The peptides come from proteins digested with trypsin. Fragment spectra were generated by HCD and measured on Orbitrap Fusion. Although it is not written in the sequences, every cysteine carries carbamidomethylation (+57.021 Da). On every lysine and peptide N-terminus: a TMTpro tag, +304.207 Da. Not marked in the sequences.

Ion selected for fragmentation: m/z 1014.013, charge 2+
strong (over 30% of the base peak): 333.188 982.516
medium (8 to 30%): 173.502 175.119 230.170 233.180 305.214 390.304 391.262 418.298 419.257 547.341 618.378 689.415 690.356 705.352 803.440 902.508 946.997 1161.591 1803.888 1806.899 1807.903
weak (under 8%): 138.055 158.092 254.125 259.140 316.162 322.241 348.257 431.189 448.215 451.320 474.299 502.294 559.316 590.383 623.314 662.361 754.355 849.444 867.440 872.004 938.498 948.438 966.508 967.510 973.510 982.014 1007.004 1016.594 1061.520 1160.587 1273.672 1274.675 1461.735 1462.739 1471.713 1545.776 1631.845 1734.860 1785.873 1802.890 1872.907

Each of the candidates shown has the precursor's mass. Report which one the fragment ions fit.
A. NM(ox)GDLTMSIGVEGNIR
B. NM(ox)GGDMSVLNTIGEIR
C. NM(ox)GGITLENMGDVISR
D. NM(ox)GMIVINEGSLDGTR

Option D: NM(ox)GMIVINEGSLDGTR.

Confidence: 98%
What each peak is:
m/z 158.092: y1-NH3
m/z 175.119: y1
m/z 259.140: y2-NH3
m/z 305.214: whole tag
m/z 316.162: y3-NH3
m/z 333.188: y3
m/z 391.262: a1
m/z 419.257: b1
m/z 431.189: y4-NH3
m/z 448.215: y4
m/z 502.294: b2-CH4SO
m/z 559.316: b3-CH4SO
m/z 623.314: b3
m/z 690.356: b4-CH4SO
m/z 705.352: y7
m/z 754.355: b4
m/z 803.440: b5-CH4SO
m/z 867.440: b5
m/z 902.508: b6-CH4SO
m/z 948.438: y9
m/z 966.508: b6
m/z 967.510: b6 13C
m/z 982.014: prec-CH4SO²⁺
m/z 1061.520: y10
m/z 1160.587: y11
m/z 1161.591: y11 13C
m/z 1273.672: y12
m/z 1461.735: y14